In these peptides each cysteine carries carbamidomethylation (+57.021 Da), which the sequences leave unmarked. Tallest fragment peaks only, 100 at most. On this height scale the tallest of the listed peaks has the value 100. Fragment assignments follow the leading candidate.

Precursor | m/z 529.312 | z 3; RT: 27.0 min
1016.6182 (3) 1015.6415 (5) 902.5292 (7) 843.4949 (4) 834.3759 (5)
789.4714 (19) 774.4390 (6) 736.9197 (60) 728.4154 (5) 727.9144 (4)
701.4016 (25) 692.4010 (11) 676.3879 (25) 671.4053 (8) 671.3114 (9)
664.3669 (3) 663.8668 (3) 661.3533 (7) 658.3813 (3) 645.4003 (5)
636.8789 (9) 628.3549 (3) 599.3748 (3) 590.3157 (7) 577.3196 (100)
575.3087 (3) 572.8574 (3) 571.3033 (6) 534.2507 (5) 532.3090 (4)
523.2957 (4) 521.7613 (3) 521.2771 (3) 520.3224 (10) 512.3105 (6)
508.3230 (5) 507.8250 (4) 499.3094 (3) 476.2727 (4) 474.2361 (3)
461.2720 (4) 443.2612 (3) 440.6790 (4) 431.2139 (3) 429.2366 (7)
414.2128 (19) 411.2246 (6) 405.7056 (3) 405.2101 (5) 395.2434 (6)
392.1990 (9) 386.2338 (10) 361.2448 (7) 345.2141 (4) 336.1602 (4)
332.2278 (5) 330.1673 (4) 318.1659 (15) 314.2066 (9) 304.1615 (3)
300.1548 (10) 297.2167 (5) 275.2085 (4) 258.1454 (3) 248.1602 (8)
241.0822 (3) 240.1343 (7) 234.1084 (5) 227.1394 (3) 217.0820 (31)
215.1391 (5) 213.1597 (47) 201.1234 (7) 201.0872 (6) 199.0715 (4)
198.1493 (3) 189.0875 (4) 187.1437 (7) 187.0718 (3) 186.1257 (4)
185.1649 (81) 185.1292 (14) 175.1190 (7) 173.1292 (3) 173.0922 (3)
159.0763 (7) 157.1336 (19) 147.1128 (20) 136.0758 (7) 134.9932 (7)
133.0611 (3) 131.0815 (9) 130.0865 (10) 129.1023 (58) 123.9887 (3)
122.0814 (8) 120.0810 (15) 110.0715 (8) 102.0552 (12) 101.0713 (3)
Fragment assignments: 147.1128 = y1+ +K | 275.2085 = y2+ +K | 532.3090 = y4+ +EQ | 645.4003 = y5+ +L | 774.4390 = y6+ +E | 902.5292 = y7+ +K | 636.8789 = y10++ +EKI | 701.4016 = y11++ +E | 736.9197 = y12++ +A | 185.1292 = b2+ +IA | 571.3033 = b5+ +EEK | 129.1023 = y1-H2O+ | 130.0865 = y1-NH3+ | 258.1454 = y4-NH3++ | 443.2612 = y7-NH3++ | 499.3094 = y8-H2O++ | 692.4010 = y11-H2O++ | 727.9144 = y12-H2O++ | 157.1336 = a2+ | 101.0713 = imm(Q) | 102.0552 = imm(E) | 728.4154 = y12-H2O++ M+1
Putative peptide: IAEEKIKELEQKK (confidence 99%)
PTMs: none | Elemental formula: C70H124N18O23 | Matched intensity: 29%

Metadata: Species sampled: Homo sapiens. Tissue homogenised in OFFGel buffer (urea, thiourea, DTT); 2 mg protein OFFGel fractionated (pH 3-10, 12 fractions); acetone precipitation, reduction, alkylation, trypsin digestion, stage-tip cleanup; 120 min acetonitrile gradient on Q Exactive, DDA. The sample: run type: fraction series; material: ureter tissue; clinical group: healthy; extract: whole tissue protein extract, OFFGel isoelectric focusing prefractionation, tryptic digest; method: Q Exactive, 120 min reversed-phase gradient, DDA; fraction: OFFGel fraction 6. Enzyme used for proteolysis: trypsin. MS2 fragmentation method: HCD.